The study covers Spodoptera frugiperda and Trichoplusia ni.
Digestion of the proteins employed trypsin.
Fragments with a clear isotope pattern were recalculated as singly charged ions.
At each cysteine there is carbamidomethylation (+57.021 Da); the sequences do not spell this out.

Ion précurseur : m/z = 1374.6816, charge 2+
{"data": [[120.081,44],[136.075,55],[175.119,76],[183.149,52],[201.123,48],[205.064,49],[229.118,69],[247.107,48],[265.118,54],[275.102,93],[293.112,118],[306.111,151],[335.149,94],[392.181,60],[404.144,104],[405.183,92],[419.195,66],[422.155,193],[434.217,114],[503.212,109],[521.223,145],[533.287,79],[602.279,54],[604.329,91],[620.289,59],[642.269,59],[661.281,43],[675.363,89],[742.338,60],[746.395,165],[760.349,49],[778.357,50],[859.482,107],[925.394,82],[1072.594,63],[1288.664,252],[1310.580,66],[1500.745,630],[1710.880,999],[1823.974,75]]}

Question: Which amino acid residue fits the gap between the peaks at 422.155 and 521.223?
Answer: With a residue mass of 99.068, valine (V) matches the gap of 99.068.

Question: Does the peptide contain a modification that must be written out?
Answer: Yes, the peptide has oxidation on M8.

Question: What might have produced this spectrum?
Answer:
1. EYEVVTGM[Oxidation]IPIPDSENVIAAAVVCR	99%

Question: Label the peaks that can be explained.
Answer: 175.119 = y_1, 335.149 = y_2, 434.217 = y_3, 533.287 = y_4, 604.329 = y_5, 675.363 = y_6, 746.395 = y_7, 859.482 = y_8, 1072.594 = y_10, 1288.664 = y_12, 1500.745 = y_14, 1710.880 = y_16, 1823.974 = y_17, 293.112 = b_2, 422.155 = b_3, 521.223 = b_4, 620.289 = b_5, 778.357 = b_7, 925.394 = b_8, 275.102 = b_2-H2O, 404.144 = b_3-H2O, 503.212 = b_4-H2O, 602.279 = b_5-H2O, 760.349 = b_7-H2O, 265.118 = a_2, 201.123 = VT internal, 205.064 = GM[Oxidation] internal, 229.118 = EV internal, 306.111 = TGM[Oxidation] internal, 392.181 = YEV internal, 419.195 = TGM[Oxidation]I internal, 642.269 = PDSENV internal, 136.075 = imm. Y

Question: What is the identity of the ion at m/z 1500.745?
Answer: The peak at m/z 1500.745 belongs to y_14, i.e. the last 14 residues (PDSENVIAAAVVCR), charge 1+.

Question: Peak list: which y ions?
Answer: y1, y2, y3, y4, y5, y6, y7, y8, y10, y12, y14, y16 and y17.

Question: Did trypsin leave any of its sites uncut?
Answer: No missed sites.

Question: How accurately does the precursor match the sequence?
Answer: The deviation from the calculated m/z of 1374.6828 is -0.9 ppm.